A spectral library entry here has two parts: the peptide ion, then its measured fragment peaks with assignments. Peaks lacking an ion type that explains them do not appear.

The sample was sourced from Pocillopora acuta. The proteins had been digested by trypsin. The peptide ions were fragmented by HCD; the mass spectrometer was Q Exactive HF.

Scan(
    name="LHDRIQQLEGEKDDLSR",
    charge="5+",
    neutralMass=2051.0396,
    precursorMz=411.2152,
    peaks={
    175.1185: (31, "y1"),
    251.1494: (23, "b2"),
    262.1505: (55, "y2"),
    367.1962: (24, "y6 2+"),
    375.2325: (21, "y3"),
    382.2120: (35, "b6 2+"),
    437.7266: (28, "b7-NH3 2+"),
    446.2424: (100, "b7 2+"),
    460.2269: (79, "y8 2+"),
    490.2616: (23, "y4"),
    515.7427: (64, "y9-H2O 2+"),
    524.7478: (21, "y9 2+"),
    605.2875: (61, "y5"),
    733.3816: (35, "y6"),
    763.4127: (33, "b6")
}
)
Confidence: 0.99

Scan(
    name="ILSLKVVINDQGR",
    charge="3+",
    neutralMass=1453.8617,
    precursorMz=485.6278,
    peaks={
    101.0711: (23, "Imm-Q"),
    175.1191: (39, "y1"),
    199.1804: (100, "a2"),
    227.1750: (26, "b2"),
    360.1984: (29, "y3"),
    589.2648: (40, "y5"),
    702.3550: (39, "y6"),
    801.4182: (73, "y7"),
    900.4893: (61, "y8")
}
)
Confidence: 0.99

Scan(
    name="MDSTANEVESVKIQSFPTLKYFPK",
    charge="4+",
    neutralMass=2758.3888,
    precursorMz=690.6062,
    peaks={
    215.1386: (22, "TL internal"),
    219.0797: (41, "a2"),
    244.0926: (34, "NE internal"),
    244.1653: (49, "y2"),
    247.0749: (67, "b2"),
    391.2320: (19, "y3"),
    497.2927: (42, "y8 2+"),
    554.2991: (20, "y4"),
    750.4171: (31, "PTLKYF internal"),
    798.9639: (24, "y13 2+"),
    947.5264: (20, "y16-H2O 2+"),
    956.5248: (95, "y16 2+"),
    993.5806: (100, "y8"),
    1006.0709: (40, "y17 2+"),
    1006.5698: (54, "y17 2+ isotope"),
    1127.6127: (24, "y19 2+"),
    1227.6869: (29, "y10"),
    1355.7301: (26, "y11")
}
)
Confidence: 0.99